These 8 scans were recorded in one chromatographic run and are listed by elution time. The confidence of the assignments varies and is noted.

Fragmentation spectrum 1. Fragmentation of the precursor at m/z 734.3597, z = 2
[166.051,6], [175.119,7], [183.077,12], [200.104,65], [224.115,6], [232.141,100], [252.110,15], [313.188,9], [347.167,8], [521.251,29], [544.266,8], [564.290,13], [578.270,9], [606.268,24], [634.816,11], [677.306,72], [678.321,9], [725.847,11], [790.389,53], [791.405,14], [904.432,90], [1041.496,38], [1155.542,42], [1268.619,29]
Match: AQINHNIAMQN[Deamidated]GR, 99%
Peak assignments: y1+ 175.119 | y2+ 232.141 | y3+ 347.167 | y5+ 606.268 | y6+ 677.306 | y7+ 790.389 | y8+ 904.432 | y9+ 1041.496 | y9++ 521.251 | y10+ 1155.542 | y10++ 578.270 | y11+ 1268.619 | y11++ 634.816 | b2+ 200.104 | b3+ 313.188 | b5+ 564.290 | b2-NH3+ 183.077 | prec-NH3++ 725.847 | int NH-CO 224.115 | int NH 252.110

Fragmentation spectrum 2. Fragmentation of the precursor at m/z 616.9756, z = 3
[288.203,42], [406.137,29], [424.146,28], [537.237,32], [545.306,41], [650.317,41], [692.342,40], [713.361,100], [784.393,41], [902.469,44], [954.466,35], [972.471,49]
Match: RLEEAGGATSVQIEM[Oxidation]NK, 90%
Peak assignments: y4+ 537.237 | y5+ 650.317 | b7+ 713.361 | b8+ 784.393 | b10+ 972.471 | b10-H2O+ 954.466

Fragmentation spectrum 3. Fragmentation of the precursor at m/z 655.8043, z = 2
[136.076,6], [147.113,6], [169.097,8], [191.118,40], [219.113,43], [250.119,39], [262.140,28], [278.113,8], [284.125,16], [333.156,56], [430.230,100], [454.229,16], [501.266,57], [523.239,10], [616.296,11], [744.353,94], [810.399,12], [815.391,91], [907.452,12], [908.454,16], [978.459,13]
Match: FANYAGADAPADK, 99%
Peak assignments: y1+ 147.113 | y2+ 262.140 | y4+ 430.230 | y5+ 501.266 | y6+ 616.296 | y8+ 744.353 | y9+ 815.391 | y10+ 978.459 | b2+ 219.113 | b3+ 333.156 | a2+ 191.118 | int AP 169.097 | int NY-CO 250.119 | int NY 278.113 | int DAP 284.125 | Y immonium 136.076

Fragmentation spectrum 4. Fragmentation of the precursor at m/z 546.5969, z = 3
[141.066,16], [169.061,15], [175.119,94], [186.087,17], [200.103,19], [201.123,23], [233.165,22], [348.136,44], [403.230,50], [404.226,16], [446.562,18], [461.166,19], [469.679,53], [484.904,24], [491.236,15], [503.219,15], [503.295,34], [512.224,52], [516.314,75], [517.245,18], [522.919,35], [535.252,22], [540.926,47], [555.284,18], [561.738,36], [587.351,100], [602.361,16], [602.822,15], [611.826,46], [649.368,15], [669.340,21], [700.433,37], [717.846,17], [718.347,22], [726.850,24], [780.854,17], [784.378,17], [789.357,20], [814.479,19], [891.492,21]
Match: ANDDLKENIAIVER with a calcium ion in place of two protons (+37.947 Da); the site is not settled, 90%
Peak assignments: y1+ 175.119 | y3+ 403.230 | y4+ 516.314 | y5+ 587.351 | y6+ 700.433 | y7+ 814.479 | y8++ 491.236 | y9++ 555.284 | y10++ 611.826 | y11++ 669.340 | y11+++ 446.562 | y12++ 726.850 | y12+++ 484.904 | y13+++ 522.919 | b2+ 186.087 | b8++ 469.679 | b10++ 561.738 | y10-H2O++ 602.822 | y12-H2O++ 717.846 | b2-NH3+ 169.061 | b8-NH3++ 461.166 | prec-NH3+++ 540.926 | y12-H2O++ M+1 718.347

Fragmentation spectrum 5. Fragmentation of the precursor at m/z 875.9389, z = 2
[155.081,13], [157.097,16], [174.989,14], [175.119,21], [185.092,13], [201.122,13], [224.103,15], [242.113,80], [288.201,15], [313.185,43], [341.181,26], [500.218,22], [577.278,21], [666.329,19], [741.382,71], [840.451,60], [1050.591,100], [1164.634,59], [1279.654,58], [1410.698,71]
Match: SPGVMDNPLVMH[Carbamidomethyl]QLR, 70%
Peak assignments: y1+ 175.119 | y2+ 288.201 | y5+ 741.382 | y6+ 840.451 | y8+ 1050.591 | y9+ 1164.634 | y10+ 1279.654 | y11+ 1410.698 | b2+ 185.092 | b3+ 242.113 | b4+ 341.181 | b3-H2O+ 224.103 | a2+ 157.097 | a4+ 313.185 | int PG 155.081 | int PGVMD 500.218

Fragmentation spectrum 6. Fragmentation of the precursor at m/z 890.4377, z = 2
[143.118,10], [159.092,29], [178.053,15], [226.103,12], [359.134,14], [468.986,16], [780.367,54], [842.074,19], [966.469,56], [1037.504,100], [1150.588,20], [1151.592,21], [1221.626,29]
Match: GDWVTALASVTK[Formyl]TSC[Carbamidomethyl]R, 35%
Peak assignments: y6+ 780.367 | y8+ 966.469 | y9+ 1037.504 | y10+ 1150.588 | y11+ 1221.626 | b3+ 359.134 | W immonium 159.092 | y10+ M+1 1151.592

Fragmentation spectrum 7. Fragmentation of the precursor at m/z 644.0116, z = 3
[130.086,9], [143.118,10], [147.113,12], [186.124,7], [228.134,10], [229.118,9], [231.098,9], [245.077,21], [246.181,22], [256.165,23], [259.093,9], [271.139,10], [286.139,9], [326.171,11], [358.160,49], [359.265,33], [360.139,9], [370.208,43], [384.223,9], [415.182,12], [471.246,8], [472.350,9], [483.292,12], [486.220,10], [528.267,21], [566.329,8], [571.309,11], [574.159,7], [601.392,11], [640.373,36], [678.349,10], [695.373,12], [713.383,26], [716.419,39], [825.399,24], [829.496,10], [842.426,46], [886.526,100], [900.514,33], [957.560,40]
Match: [Formyl]-VKNLTEEMAGLDEIIVK, 75% or VK[Formyl]NLTEEMAGLDEIIVK, 10%
Peak assignments for the first candidate: y1+ 147.113 | y2+ 246.181 | y3+ 359.265 | y4+ 472.350 | y5+ 601.392 | y6+ 716.419 | y7+ 829.496 | y8+ 886.526 | y9+ 957.560 | b2+ 256.165 | b3+ 370.208 | b4+ 483.292 | b6+ 713.383 | b7+ 842.426 | y1-NH3+ 130.086 | b5-H2O+ 566.329 | b6-H2O+ 695.373 | b7-NH3+ 825.399 | int NL 228.134 | int LD 229.118 | int TE 231.098 | int DE 245.077 | int EE 259.093 | int GLD 286.139 | int LDE 358.160 | int TEE 360.139 | int GLDE 415.182 | int LDEI 471.246

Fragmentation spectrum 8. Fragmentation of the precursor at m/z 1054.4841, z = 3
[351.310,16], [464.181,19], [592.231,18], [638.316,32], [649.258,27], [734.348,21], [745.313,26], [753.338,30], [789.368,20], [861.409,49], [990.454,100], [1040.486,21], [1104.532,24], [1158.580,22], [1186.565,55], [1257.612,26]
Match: [Carbamidomethyl]-AGQYDGLVELATIC[Carbamidomethyl]ALC[Carbamidomethyl]NDSSLDFNETK, 40%
Peak assignments: y5+ 638.316 | y6+ 753.338 | y9+ 1040.486 | b5+ 592.231 | b6+ 649.258 | b8+ 861.409 | b9+ 990.454 | b7-NH3+ 745.313 | b12-H2O+ 1257.612 | int GQYD 464.181

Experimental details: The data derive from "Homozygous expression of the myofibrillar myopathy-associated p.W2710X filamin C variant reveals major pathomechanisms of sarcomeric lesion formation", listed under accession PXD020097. Source organism: Mus musculus. Digestion was done with trypsin. Measurements were performed with Q Exactive as the instrument.